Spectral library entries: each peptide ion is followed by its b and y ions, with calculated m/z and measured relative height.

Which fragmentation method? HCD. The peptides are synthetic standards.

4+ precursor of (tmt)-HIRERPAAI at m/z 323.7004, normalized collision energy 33
[132.102]=170 "y1"
[184.118]=117 "b1++"
[307.858]=181 "b5+++"
[318.711]=85 "b3++"
[340.208]=308 "b6+++"
[363.887]=999 "b7+++"
[367.229]=414 "b1"
[383.232]=85 "b4++"
[387.567]=234 "b8+++"
[406.741]=42 "y7++"
[461.283]=85 "b5++"
[480.313]=53 "b2"
[509.809]=128 "b6++"
[545.328]=510 "b7++"
[580.846]=21 "b8++"

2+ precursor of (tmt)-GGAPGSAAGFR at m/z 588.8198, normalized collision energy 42
[175.119]=999 "y1"
[287.192]=210 "b1"
[322.187]=70 "y2"
[344.213]=470 "b2"
[379.209]=90 "y3"
[381.698]=40 "y8++"
[415.250]=949 "b3"
[450.246]=120 "y4"
[521.283]=100 "y5"
[569.324]=230 "b5"
[608.315]=60 "y6"
[656.357]=460 "b6"
[665.337]=80 "y7"
[727.394]=390 "b7"
[762.389]=390 "y8"
[798.431]=200 "b8"
[833.426]=50 "y9"
[855.452]=260 "b9"
[890.448]=100 "y10"

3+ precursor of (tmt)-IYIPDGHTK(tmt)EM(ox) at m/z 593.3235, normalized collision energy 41
[166.053]=10 "y1"
[343.254]=410 "b1"
[445.734]=10 "y5++"
[474.245]=10 "y6++"
[506.318]=999 "b2"
[513.284]=40 "b7++"
[563.808]=40 "b8++"
[580.284]=20 "y8++"
[619.402]=779 "b3"
[652.354]=40 "y3"
[753.401]=60 "y4"
[831.481]=310 "b5"
[888.503]=270 "b6"

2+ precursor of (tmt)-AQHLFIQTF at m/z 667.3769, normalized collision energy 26
[166.086]=70 "y1"
[267.134]=100 "y2"
[340.208]=230 "b4++"
[395.193]=120 "y3"
[413.742]=529 "b5++"
[429.266]=30 "b2"
[470.284]=420 "b6++"
[508.277]=40 "y4"
[534.314]=999 "b7++"
[566.325]=160 "b3"
[584.837]=400 "b8++"
[655.345]=30 "y5"
[679.409]=320 "b4"
[826.477]=410 "b5"
[939.561]=529 "b6"
[1067.620]=120 "b7"

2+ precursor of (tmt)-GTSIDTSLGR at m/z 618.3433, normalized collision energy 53
[175.119]=979 "y1"
[232.140]=270 "y2"
[287.192]=290 "b1"
[345.224]=120 "y3"
[388.239]=360 "b2"
[432.257]=250 "y4"
[475.271]=999 "b3"
[533.304]=799 "y5"
[588.355]=230 "b4"
[648.331]=40 "y6"
[703.382]=749 "b5"
[761.415]=40 "y7"
[804.430]=80 "b6"

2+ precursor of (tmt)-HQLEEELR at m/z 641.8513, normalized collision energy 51
[175.119]=999 "y1"
[288.203]=609 "y2"
[367.229]=749 "b1"
[369.211]=30 "b4++"
[417.246]=110 "y3"
[495.288]=589 "b2"
[546.288]=100 "y4"
[608.372]=140 "b3"
[675.331]=30 "y5"
[737.414]=140 "b4"
[788.415]=50 "y6"
[866.457]=50 "b5"
[916.473]=20 "y7"

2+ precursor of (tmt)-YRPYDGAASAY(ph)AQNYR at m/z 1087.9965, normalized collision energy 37
[175.119]=320 "y1"
[338.182]=180 "y2"
[393.234]=150 "b1"
[452.225]=100 "y3"
[549.335]=320 "b2"
[580.284]=40 "y4"
[605.806]=40 "b9++"
[641.325]=70 "b10++"
[651.321]=40 "y5"
[762.840]=110 "b11++"
[798.358]=70 "b12++"
[809.451]=70 "b4"
[862.388]=50 "b13++"
[919.409]=30 "b14++"
[924.478]=999 "b5"
[965.388]=30 "y7"
[981.499]=50 "b6"
[1000.941]=40 "b15++"
[1052.420]=70 "y8"
[1251.515]=470 "y11"
[1281.642]=40 "b10"
[1626.658]=70 "y14"

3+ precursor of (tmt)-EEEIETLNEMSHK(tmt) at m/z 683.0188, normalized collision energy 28
[257.171]=460 "y2++"
[300.687]=400 "y3++"
[359.213]=50 "b1"
[366.207]=370 "y4++"
[376.276]=629 "y1"
[430.729]=240 "y5++"
[487.750]=340 "y6++"
[488.255]=180 "b2"
[513.335]=709 "y2"
[544.292]=160 "y7++"
[594.816]=200 "y8++"
[600.367]=999 "y3"
[617.298]=210 "b3"
[659.337]=380 "y9++"
[715.879]=60 "y10++"
[730.382]=310 "b4"
[731.407]=559 "y4"
[836.390]=100 "b12++"
[844.922]=40 "y12++"
[859.425]=519 "b5"
[860.450]=300 "y5"
[960.472]=410 "b6"
[974.493]=270 "y6"
[1073.556]=260 "b7"
[1187.599]=90 "b8"
[1188.624]=90 "y8"
[1316.642]=150 "b9"
[1317.667]=90 "y9"
[1447.682]=40 "b10"
[1534.714]=40 "b11"

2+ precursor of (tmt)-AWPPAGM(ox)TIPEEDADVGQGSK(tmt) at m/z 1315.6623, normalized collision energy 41
[301.207]=999 "b1"
[376.276]=170 "y1"
[463.308]=100 "y2"
[487.287]=539 "b2"
[520.329]=260 "y3"
[584.339]=70 "b3"
[648.388]=70 "y4"
[705.409]=420 "y5"
[752.429]=70 "b5"
[804.478]=330 "y6"
[809.451]=50 "b6"
[919.505]=100 "y7"
[990.542]=220 "y8"
[1105.569]=40 "y9"
[1234.611]=60 "y10"
[1363.654]=30 "y11"
[1460.707]=310 "y12"
[1573.791]=40 "y13"